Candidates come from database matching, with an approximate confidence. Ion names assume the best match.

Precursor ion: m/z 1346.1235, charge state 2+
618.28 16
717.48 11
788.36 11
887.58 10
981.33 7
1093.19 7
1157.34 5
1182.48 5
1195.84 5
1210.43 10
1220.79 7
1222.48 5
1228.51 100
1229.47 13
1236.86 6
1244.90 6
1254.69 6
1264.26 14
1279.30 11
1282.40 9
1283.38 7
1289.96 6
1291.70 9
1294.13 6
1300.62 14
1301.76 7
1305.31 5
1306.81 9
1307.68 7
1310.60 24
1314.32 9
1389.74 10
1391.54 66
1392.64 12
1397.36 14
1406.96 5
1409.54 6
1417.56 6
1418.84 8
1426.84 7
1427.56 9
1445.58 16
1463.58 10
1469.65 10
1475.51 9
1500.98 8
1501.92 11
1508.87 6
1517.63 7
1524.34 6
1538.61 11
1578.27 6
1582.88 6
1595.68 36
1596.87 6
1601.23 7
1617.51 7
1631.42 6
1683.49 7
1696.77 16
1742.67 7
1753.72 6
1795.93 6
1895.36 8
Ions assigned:
- y4, 618.28
- y5 +V, 717.48
- y6 +A, 788.36
- y7 +V, 887.58
- y10 +PED, 1228.51
- y11 +Y, 1391.54
- y12 +F, 1538.61
- y13 +G, 1595.68
- y14 +T, 1696.77
- y15 +V, 1795.93
- b12, 1300.62
- b13 +Y, 1463.58
- b13-H2O, 1445.58
- y10 13C, 1229.47
- b12 13C, 1301.76
- y11 13C, 1392.64
- y13 13C, 1596.87
Likeliest peptide: STLSVTC(cam)M(ox)VTGFYPEDVAVEWQR (prob. 0.99)
PTMs: carbamidomethylation on C7 and oxidation on M8
Molecular formula: C118H179N29O39S2
Mass error: -1.2 ppm
Explained intensity: 50%
Order taken from the database: S1-M8, P14-D16, E20-R23

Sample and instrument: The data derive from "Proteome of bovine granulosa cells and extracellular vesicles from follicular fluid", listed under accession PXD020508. Sample from Bos taurus. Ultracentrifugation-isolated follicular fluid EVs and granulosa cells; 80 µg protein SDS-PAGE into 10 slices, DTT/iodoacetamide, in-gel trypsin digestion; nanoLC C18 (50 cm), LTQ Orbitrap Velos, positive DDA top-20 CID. Cleaved with trypsin. Mass spectrometer: LTQ Orbitrap Velos. Fragment masses are of low resolution, good to about 0.5 m/z.